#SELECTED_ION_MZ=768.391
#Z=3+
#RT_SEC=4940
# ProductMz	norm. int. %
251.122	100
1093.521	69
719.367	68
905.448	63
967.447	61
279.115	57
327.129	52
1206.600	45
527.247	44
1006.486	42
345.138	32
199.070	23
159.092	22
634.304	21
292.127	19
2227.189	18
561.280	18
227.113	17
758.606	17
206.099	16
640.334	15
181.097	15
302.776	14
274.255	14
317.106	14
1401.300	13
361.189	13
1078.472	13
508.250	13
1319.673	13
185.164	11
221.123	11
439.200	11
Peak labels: y6 = 719.367 | y7 +W = 905.448 | y8 +T = 1006.486 | y9 +S = 1093.521 | y10 +L = 1206.600 | y11 +I = 1319.673 | b3 +DTQ = 345.138 | b2-H2O = 199.070 | b3-H2O = 327.129 | SND internal = 317.106 | Imm-W = 159.092
Peptide call: DTQLPISNDILSTWSQLSER
Assignment confidence: 90%
PTMs: none; Theoretical neutral mass: 2302.1441 Da; Residues the ladder does not order: D1-Q3, L4-D9, S15-R20

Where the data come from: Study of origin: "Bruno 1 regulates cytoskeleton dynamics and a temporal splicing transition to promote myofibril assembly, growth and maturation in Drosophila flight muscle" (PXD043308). The sample was taken from Drosophila melanogaster. The sample: material: flight muscle. Digested with trypsin. How were the spectra acquired? On Q Exactive HF, using HCD.